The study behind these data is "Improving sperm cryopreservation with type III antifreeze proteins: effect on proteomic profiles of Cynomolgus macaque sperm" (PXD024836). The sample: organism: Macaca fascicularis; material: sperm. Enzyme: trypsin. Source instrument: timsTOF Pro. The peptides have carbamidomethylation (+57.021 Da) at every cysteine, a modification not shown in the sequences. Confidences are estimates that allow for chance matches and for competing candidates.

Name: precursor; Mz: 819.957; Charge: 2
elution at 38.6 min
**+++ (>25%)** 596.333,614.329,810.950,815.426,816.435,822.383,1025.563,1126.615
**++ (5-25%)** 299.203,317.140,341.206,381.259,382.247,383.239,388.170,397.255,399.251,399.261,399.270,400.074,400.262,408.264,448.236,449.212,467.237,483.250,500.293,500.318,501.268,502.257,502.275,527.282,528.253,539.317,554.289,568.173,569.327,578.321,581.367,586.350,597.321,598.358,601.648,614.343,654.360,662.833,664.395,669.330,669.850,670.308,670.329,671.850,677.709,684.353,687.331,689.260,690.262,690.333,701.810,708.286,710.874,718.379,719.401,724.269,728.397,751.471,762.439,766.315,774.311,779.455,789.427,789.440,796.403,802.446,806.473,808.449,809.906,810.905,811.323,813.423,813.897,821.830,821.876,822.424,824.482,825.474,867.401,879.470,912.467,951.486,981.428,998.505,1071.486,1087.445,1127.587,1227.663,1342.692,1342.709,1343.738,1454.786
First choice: IALTNTPIPGTYHLK
Estimated confidence: very high, 99%
Formula: C76H123N19O21 | Backbone bonds with an ion: 7 of 14
Explained peaks: 317.14 internal TNT, 397.26 y3, 399.26 b4, 586.35 a6, 596.33 b6-H2O, 597.32 b6-NH3, 614.34 b6, 662.83 y12-NH3^2, 669.33 internal PGTYHL, 718.38 y6, 806.47 b8-H2O, 810.95 precursor-H2O^2, 815.43 y7, 824.48 b8, 1025.56 y9, 1126.62 y10, 1454.79 y13